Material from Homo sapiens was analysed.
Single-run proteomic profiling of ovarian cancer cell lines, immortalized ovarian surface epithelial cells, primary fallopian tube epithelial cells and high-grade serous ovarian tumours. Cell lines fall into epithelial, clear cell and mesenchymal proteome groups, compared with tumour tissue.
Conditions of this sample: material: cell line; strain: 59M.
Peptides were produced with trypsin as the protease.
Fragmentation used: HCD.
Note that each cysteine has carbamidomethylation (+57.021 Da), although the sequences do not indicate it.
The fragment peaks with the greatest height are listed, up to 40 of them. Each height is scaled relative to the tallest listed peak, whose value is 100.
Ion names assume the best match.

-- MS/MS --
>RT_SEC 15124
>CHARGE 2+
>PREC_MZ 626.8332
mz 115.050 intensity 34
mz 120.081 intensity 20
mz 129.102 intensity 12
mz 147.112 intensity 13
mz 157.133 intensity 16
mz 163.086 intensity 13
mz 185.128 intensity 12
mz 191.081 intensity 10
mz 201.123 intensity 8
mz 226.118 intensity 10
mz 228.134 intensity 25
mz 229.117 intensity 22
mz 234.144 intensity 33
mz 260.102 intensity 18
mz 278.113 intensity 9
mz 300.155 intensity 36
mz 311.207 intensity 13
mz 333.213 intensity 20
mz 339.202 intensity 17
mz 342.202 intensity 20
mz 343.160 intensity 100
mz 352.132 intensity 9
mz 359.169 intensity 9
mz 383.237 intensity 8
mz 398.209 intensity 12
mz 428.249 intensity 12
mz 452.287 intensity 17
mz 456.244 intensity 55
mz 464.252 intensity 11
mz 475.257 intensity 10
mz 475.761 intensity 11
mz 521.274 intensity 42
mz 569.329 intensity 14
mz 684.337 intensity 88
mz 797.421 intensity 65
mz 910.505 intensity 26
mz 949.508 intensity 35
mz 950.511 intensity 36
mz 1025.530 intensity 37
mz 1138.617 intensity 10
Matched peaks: 115.050 = b1; 129.102 = y1-18; 147.112 = y1; 201.123 = internal LD-28; 228.134 = b2; 229.117 = internal LD; 234.144 = y2; 333.213 = y3; 342.202 = internal LDL; 343.160 = b3; 352.132 = internal YGM; 428.249 = a4; 456.244 = b4; 464.252 = y4; 521.274 = y5; 569.329 = b5; 684.337 = y6; 797.421 = y7; 910.505 = y8; 1025.530 = y9; 1138.617 = y10
Proposed peptide: (carb)-ALDLLYGMVSK
Confidence: very high, 99%
Other possibilities: none
Modifications: carbamylation on the N-terminus | Calculated monoisotopic mass: 1251.6533 Da | Intensity explained: 68% | Bonds covered: 10 of 10 | Measured neutral mass: 1251.652 Da